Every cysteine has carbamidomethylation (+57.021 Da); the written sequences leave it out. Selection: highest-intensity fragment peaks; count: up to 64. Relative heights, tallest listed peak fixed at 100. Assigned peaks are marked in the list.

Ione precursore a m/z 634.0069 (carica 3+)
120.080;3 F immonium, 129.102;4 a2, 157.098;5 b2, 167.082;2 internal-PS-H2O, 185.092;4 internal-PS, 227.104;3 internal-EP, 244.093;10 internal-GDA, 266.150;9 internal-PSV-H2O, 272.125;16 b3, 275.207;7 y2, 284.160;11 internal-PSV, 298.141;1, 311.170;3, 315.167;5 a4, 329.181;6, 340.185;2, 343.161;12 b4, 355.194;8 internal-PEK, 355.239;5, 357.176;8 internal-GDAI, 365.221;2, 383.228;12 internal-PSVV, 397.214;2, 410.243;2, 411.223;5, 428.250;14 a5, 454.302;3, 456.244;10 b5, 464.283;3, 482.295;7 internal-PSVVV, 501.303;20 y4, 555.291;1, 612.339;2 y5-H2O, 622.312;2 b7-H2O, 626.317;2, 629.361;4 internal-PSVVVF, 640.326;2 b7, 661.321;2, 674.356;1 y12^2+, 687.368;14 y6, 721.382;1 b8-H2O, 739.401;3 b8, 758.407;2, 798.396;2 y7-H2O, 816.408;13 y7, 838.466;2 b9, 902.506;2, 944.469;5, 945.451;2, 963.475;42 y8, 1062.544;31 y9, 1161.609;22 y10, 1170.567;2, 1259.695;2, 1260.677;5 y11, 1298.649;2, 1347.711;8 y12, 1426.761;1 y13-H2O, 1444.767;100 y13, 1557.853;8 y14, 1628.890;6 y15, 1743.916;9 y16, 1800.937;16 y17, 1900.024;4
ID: VGDAIPSVVVFEGEPEKK
Estimated confidence: 99%
Modified residues: none; Chemical formula: C86H138N20O28; Monoisotopic mass: 1898.9989 Da; Matched intensity: 89%; Bond coverage: 14 of 17; Precursor neutral mass: 1898.999 Da

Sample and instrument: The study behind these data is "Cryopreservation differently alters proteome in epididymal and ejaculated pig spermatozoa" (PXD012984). Origin (species): Sus scrofa domesticus. Conditions of this sample: material: spermatozoa. enzyme=trypsin. Run on TripleTOF 5600.